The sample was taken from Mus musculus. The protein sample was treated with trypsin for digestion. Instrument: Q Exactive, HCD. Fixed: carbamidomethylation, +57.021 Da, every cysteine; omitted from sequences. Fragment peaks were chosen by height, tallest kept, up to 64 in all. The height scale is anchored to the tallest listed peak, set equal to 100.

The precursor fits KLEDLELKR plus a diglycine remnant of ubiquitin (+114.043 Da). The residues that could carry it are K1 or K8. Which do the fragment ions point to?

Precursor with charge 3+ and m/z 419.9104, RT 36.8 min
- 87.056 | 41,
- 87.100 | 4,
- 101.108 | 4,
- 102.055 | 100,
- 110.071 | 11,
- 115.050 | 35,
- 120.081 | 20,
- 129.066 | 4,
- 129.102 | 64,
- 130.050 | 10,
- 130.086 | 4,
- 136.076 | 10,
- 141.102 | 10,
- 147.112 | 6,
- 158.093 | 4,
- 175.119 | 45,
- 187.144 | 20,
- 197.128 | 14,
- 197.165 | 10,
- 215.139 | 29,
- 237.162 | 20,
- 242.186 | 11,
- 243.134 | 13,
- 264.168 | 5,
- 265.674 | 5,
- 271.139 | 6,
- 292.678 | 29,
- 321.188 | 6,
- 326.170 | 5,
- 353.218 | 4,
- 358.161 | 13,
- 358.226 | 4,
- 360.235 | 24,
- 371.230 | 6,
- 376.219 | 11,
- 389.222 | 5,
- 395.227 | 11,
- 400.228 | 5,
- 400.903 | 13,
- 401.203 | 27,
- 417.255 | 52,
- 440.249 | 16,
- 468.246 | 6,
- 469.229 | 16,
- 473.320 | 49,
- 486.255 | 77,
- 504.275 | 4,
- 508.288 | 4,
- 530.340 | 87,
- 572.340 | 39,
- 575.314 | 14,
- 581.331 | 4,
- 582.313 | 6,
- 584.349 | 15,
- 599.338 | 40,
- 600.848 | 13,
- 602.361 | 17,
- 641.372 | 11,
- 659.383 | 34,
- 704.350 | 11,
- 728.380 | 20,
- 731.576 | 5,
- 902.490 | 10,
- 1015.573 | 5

Judged by y2 at 417.255, b4 at 486.255 and y3 at 530.340, the fit is to K8 and not to K1. With the modification at K8, the peptide reads KLEDLELK[+114.0429]R.

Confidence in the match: very strong, 99%
Peak annotations: 102.06 [imm. E], 530.34 [y3], 486.26 [b4], 417.26 [y2], 175.12 [y1], 599.34 [b5], 659.38 [y4], 728.38 [b6], 469.23 [b4-NH3], 358.16 [internal LED], 641.37 [y4-H2O], 242.19 [b2], 468.25 [b4-H2O], 371.23 [b3], 321.19 [y4-H2O^2], 582.31 [b5-NH3], 265.67 [y3^2], 400.23 [y2-NH3], 101.11 [a1], 581.33 [b5-H2O], 158.09 [y1-NH3], 353.22 [b3-H2O]